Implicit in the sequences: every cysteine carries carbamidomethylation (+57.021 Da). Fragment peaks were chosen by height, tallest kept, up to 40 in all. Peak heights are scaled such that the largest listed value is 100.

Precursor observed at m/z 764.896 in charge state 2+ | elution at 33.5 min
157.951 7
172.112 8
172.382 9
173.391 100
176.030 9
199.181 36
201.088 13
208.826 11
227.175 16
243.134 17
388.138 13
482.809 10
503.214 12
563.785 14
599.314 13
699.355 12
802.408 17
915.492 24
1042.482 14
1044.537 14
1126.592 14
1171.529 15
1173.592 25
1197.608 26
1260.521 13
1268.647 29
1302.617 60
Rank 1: IIEEELDRAGAAEL (99%)
Molecular formula: C65H109N17O25
Calculated mass: 1527.7781 Da
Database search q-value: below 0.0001
Protein: Proline--tRNA ligase (proS, A0A0D8FWE4)
Location: 56-69
Precursor neutral mass: 1527.777 Da
Peptide ends: one end was not made by the enzyme
Order not fixed by the main ion series: D7-G10
What each peak is: y12 = 1302.617 | a2 = 199.181 | b12 = 1268.647 | b11 = 1197.608 | y11 = 1173.592 | y9 = 915.492 | y2-H2O = 243.134 | y8 = 802.408 | b2 = 227.175 | b10(2+) = 563.785 | y10 = 1044.537 | b10 = 1126.592 | int AE = 201.088 | int EEE = 388.138 | b11(2+) = 599.314 | b13(2+) = 699.355

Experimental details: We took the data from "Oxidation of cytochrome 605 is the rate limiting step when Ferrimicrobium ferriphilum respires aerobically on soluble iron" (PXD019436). Origin (species): Ferrimicrobium acidiphilum DSM 19497. The study asks which respiratory proteins let the acidophilic actinobacterium Ferrimicrobium acidiphilum oxidise extracellular ferrous iron, combining in situ absorbance kinetics on intact cells with genomic and proteomic analysis. For the proteome, a single cell pellet was digested and fractionated offline into 12 fractions, each analysed by LC-MS/MS. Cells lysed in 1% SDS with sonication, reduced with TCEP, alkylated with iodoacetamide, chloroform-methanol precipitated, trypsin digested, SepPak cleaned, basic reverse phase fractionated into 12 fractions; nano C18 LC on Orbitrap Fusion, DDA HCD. Conditions of this sample: run type: fraction series; strain: DSM 19497; material: cells; fraction: basic reverse phase fraction 05. Proteins were proteolysed with trypsin. Spectra from Orbitrap Fusion, fragmentation method HCD.